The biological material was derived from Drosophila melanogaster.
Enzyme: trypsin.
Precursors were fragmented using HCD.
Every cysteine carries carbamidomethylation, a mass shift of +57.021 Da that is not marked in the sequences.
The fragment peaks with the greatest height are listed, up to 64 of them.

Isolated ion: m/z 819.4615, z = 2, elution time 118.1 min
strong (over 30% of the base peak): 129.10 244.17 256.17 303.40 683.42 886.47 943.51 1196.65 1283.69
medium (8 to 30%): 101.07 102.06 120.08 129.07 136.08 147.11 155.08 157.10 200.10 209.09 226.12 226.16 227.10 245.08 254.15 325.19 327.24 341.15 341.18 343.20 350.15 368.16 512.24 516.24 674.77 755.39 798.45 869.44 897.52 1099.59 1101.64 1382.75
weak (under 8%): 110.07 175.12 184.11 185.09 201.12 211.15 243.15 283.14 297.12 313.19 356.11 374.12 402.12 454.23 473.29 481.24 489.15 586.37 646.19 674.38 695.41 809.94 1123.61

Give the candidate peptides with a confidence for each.
VGVVSPGVPMEIALNR 0.99

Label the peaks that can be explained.
102.06 -> E immonium, 129.10 -> a2, 157.10 -> b2, 175.12 -> y1, 254.15 -> PGV internal, 256.17 -> b3, 341.18 -> VSPG internal, 343.20 -> GVVS internal, 473.29 -> y4, 586.37 -> y5, 695.41 -> b8, 943.51 -> y8, 1099.59 -> y10, 1196.65 -> y11, 1283.69 -> y12, 1382.75 -> y13

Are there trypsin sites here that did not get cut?
None.

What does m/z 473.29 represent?
Assignment for m/z 473.29: y4, i.e. the last 4 residues (ALNR), charge 1+.

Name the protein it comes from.
Hypoxia up-regulated protein 1 (Grp170, O46067), residues 34 to 49; number of other genes with the same peptide: 1.

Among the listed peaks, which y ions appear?
y1, y4, y5, y8, y10, y11, y12 and y13.